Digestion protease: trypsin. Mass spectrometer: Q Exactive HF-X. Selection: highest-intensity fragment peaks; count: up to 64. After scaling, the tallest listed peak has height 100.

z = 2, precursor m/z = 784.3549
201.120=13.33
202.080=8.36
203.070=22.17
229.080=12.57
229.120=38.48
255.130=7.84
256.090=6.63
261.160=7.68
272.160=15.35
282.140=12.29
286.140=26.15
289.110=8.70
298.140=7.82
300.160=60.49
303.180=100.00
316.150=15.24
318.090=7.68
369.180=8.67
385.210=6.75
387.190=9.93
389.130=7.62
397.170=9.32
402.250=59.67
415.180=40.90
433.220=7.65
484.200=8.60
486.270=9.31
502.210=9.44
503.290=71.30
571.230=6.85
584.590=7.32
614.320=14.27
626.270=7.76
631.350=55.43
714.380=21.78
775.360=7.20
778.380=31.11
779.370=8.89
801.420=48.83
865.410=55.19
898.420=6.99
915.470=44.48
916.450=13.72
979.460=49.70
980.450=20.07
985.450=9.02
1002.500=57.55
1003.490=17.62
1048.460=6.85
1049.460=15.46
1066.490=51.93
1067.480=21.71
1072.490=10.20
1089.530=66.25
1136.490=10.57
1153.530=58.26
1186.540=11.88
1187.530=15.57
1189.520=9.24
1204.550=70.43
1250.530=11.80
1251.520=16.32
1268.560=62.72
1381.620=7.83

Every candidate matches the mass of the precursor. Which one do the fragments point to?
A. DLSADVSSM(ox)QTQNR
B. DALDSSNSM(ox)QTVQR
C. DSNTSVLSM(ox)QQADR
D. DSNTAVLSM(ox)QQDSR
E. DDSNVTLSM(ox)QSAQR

Result: B, DALDSSNSM(ox)QTVQR.

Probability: 0.99
Peak assignments:
303.180,y2
503.290,y4
1204.550,y11-CH4SO
1089.530,y10-CH4SO
1268.560,y11
300.160,b3
402.250,y3
1153.530,y10
631.350,y5
865.410,y7
1066.490,y9
979.460,y8
801.420,y7-CH4SO
415.180,b4
778.380,y6
1251.520,y11-NH3
1049.460,y9-NH3
272.160,a3
316.150,int(LDS)
614.320,y5-NH3
282.140,b3-H2O
1250.530,y11-H2O
1136.490,y10-NH3
502.210,b5
397.170,b4-H2O
486.270,y4-NH3
484.200,b5-H2O
202.080,int(SN)
1381.620,y12
298.140,int(LDS-H2O)
626.270,y11-NH3²⁺
433.220,y7²⁺
775.360,prec-H2O²⁺
571.230,b6-H2O